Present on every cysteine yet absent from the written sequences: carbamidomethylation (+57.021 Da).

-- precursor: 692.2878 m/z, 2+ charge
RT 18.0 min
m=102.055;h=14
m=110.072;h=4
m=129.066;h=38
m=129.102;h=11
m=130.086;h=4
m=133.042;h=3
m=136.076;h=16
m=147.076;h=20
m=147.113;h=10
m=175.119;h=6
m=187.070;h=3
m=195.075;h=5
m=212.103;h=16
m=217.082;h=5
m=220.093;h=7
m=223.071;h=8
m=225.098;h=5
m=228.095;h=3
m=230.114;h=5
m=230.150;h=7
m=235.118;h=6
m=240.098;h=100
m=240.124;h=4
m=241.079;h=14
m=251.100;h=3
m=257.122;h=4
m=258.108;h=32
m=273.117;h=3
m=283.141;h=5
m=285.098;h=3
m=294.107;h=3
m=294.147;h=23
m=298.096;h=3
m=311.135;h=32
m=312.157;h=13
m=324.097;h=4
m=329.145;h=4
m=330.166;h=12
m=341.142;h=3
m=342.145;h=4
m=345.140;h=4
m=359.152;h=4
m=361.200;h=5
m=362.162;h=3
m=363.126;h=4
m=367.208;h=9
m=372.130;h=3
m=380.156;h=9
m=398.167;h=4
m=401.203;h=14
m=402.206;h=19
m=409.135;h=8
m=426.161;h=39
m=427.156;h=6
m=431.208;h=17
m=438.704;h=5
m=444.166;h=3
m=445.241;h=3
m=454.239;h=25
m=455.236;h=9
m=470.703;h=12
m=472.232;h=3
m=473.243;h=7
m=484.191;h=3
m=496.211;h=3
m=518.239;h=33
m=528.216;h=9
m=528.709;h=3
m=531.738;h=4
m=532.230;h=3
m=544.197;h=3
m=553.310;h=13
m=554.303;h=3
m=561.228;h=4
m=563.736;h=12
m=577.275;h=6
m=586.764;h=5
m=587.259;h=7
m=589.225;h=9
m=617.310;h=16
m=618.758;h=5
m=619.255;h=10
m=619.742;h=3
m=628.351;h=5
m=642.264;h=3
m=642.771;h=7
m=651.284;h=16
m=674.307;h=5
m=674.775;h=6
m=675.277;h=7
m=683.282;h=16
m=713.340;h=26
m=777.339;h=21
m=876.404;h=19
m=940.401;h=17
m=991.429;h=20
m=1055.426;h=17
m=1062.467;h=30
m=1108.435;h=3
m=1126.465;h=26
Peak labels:
| m/z | ion |
|---|---|
| 147.113 | y1 |
| 294.147 | y2 |
| 431.208 | y3 |
| 518.239 | y4 |
| 617.310 | y5 |
| 777.339 | y6 |
| 940.401 | y7 |
| 470.703 | y7 2+ |
| 1055.426 | y8 |
| 528.216 | y8 2+ |
| 1126.465 | y9 |
| 563.736 | y9 2+ |
| 258.108 | b2 |
| 329.145 | b3 |
| 129.102 | y1-H2O |
| 130.086 | y1-NH3 |
| 230.150 | y2-CH4SO |
| 367.208 | y3-CH4SO |
| 454.239 | y4-CH4SO |
| 553.310 | y5-CH4SO |
| 713.340 | y6-CH4SO |
| 876.404 | y7-CH4SO |
| 438.704 | y7-CH4SO 2+ |
| 991.429 | y8-CH4SO |
| 1062.467 | y9-CH4SO |
| 531.738 | y9-CH4SO 2+ |
| 618.758 | y10-H2O 2+ |
| 619.255 | y10-NH3 2+ |
| 240.098 | b2-H2O |
| 241.079 | b2-NH3 |
| 311.135 | b3-H2O |
| 426.161 | b4-H2O |
| 589.225 | b5-H2O |
| 102.055 | a1 |
| 230.114 | a2 |
| 683.282 | prec-H2O 2+ |
| 187.070 | int AD |
| 225.098 | int SH |
| 372.130 | int SHM(ox) |
| 110.072 | immonium H |
| 133.042 | immonium C(cam) |
| 136.076 | immonium Y |
Interpretation: EQADYCVSHM(ox)K
Est. probability: 99%
Modifications: oxidation on M10
Molecular formula: C56H86N16O21S2
Matched intensity: 65%
Measured neutral mass: 1382.561 Da
Order taken from the database: E1-Q2

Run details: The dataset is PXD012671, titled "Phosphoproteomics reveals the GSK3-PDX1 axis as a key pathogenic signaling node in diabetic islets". Species in the dataset: Homo sapiens and Mus musculus. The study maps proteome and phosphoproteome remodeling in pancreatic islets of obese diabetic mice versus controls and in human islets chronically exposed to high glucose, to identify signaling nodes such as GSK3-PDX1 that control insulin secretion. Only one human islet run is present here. Recorded for this sample: material: pancreatic islets. The protease used was trypsin. Fragment spectra were generated by HCD and measured on Q Exactive.